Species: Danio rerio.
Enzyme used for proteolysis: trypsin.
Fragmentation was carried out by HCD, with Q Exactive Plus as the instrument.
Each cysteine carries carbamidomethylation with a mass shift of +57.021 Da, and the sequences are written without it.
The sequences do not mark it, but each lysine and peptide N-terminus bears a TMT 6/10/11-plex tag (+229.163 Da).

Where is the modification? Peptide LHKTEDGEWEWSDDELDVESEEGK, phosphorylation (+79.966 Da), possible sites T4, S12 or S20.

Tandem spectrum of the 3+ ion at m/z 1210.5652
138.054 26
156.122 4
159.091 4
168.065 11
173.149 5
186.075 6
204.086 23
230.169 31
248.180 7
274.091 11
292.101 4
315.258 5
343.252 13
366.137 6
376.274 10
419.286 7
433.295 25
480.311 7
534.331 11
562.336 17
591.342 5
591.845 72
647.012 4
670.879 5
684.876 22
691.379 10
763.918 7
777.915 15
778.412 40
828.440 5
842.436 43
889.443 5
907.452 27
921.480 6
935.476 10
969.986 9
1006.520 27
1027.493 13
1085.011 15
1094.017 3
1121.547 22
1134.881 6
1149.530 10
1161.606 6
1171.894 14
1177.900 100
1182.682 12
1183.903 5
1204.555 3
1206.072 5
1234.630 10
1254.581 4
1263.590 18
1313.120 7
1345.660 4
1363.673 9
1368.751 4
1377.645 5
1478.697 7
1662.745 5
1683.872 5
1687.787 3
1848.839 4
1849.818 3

The ion evidence from b6 2+ at 591.845, b8 2+ at 684.876 and b10 2+ at 842.436 matches a modified S12 and not a modification on T4. It is S12, and not S20, that fits y5 at 778.412, y6 at 907.452 and y7 at 1006.520. The modification is on S12: LHKTEDGEWEWS(ph)DDELDVESEEGK.

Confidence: 99%
Annotated peaks:
immonium W: 159.091
cleaved tag: 230.169
a1: 315.258
b1: 343.252
y1: 376.274
b3 2+: 419.286
y2: 433.295
b2: 480.311
b5 2+: 534.331
y3: 562.336
b6 2+: 591.845
b8 2+: 684.876
y4: 691.379
b9 2+: 777.915
y5: 778.412
b10 2+: 842.436
y6-H2O: 889.443
y6: 907.452
b11 2+: 935.476
b12-H3PO4 2+: 969.986
y7: 1006.520
b13-H3PO4 2+: 1027.493
b14-H3PO4 2+: 1085.011
y8: 1121.547
b15-H3PO4 2+: 1149.530
parent-H3PO4 3+: 1177.900
b6: 1182.682
parent-H2O 3+: 1204.555
b16-H3PO4 2+: 1206.072
y9: 1234.630
b17-H3PO4 2+: 1263.590
b18-H3PO4 2+: 1313.120
y10-H2O: 1345.660
y10: 1363.673
b8: 1368.751
b19-H3PO4 2+: 1377.645
y11: 1478.697
y13-H3PO4: 1662.745
b10: 1683.872
y14-H3PO4: 1848.839